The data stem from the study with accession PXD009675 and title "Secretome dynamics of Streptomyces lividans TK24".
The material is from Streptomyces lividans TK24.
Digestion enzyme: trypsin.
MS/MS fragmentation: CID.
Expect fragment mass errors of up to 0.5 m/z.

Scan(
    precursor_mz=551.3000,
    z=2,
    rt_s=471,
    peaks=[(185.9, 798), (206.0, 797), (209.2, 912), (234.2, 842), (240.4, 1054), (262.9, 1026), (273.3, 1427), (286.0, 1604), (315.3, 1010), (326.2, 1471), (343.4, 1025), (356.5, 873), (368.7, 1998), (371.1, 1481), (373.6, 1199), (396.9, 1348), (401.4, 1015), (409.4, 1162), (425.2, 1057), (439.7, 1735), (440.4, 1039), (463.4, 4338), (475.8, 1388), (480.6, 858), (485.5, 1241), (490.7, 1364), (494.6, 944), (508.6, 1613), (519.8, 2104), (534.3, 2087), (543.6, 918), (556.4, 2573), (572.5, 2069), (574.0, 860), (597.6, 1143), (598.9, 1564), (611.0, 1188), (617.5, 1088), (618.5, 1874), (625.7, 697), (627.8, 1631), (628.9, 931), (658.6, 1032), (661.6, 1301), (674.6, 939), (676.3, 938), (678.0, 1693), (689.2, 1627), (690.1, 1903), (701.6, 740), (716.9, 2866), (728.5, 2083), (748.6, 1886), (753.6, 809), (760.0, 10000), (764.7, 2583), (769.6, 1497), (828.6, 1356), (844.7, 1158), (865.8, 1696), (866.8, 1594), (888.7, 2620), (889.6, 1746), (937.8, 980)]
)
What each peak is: 315.3 is a4; 343.4 is b4; 480.6 is y10²⁺; 485.5 is b6; 556.4 is b7; 617.5 is y6; 888.7 is y9; 889.6 is y9 13C
Matches:
* AAAEAAAAAEKK, fairly confident, 90%
Formula: C46H80N14O17 | Theoretical neutral mass: 1100.5826 Da | Precursor error: +2.6 ppm | Intensity explained: 12% | Cleavages seen: 5 of 11 | From protein: Peptidase (SLIV_17860, A0ABM5R2R7) | Organism: Streptomyces lividans | Order taken from the database: A8-K12